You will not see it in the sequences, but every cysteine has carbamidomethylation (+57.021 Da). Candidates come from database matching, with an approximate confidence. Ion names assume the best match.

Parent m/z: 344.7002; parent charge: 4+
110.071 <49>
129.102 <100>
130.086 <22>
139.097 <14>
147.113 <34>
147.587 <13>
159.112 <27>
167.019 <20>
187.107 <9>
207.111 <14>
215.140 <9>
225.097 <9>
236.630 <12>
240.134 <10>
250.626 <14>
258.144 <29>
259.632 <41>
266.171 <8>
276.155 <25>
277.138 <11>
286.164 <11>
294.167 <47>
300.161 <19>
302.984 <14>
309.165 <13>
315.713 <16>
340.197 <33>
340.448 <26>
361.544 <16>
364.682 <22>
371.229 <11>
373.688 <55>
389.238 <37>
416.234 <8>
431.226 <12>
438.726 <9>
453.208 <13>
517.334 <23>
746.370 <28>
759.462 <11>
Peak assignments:
129.102 → y1-H2O
373.688 → b6²⁺
110.071 → imm(H)
294.167 → b2
259.632 → b4²⁺
389.238 → y3
147.113 → y1
340.197 → prec-H2O⁴⁺
258.144 → y2-H2O
746.370 → b6
159.112 → internal-SV-CO
340.448 → prec-H2O⁴⁺ 13C
276.155 → y2
517.334 → y4
130.086 → y1-NH3
364.682 → b6-H2O²⁺
300.161 → b5-H2O²⁺
361.544 → y9³⁺
315.713 → y5²⁺
250.626 → b4-H2O²⁺
207.111 → b3-H2O²⁺
309.165 → b5²⁺
147.587 → b2²⁺
453.208 → internal-HSVE
431.226 → b3
759.462 → y6
371.229 → y3-H2O
277.138 → b2-NH3
225.097 → internal-HS
187.107 → internal-SV
266.171 → a2
Suggested sequence: RHHSVEIKIEK (very high, 99%)
Mods: none
Elemental formula: C60H102N20O17
Calculated monoisotopic mass: 1374.7732 Da
Precursor mass error: -1.1 ppm
Bonds covered: 9 of 10
Source protein: Scaffold attachment factor B2 (SAFB2, Q14151)
Organism: Homo sapiens
Precursor neutral mass: 1374.772 Da
Order not fixed by the main ion series: R1-H2

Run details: Sample species: Homo sapiens. Peptides were fragmented with HCD.